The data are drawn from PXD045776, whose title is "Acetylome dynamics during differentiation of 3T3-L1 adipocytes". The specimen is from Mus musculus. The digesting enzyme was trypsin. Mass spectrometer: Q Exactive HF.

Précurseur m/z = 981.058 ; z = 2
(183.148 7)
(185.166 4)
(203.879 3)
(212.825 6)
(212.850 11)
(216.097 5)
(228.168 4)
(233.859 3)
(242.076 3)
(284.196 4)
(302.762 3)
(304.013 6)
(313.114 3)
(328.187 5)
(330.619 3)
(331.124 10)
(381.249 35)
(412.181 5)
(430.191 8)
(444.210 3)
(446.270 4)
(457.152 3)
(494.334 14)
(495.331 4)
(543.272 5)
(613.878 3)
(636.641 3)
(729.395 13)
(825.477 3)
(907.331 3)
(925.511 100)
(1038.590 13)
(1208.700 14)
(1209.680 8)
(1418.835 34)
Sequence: VLDSGAPIK(ac)IPVGPETLGR (probable)
Modified residues: acetylation on K9
Molecular formula: C88H149N23O27
Calculated mass: 1960.0993 Da
Share of listed intensity explained: 74%
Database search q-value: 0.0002
Protein: ATP synthase F(1) complex catalytic subunit beta, mitochondrial (Atp5f1b, P56480)
Protein positions: 125-143
Observed mass: 1960.101 Da
Residues the ladder does not order: V1-D3, S4-A6, P7-I8, P11-V12, G13-E15, T16-R19
Peaks accounted for:
185.166,a(2)
216.097,internal-SGA
284.196,internal-IK(ac)
328.187,b(3)
331.124,internal-DSGA
381.249,internal-PIK(ac)
446.270,y(4)
494.334,internal-PIK(ac)I
543.272,b(6)
729.395,y(7)
925.511,y(9)
1038.590,y(10)
1208.700,y(11)
1418.835,y(13)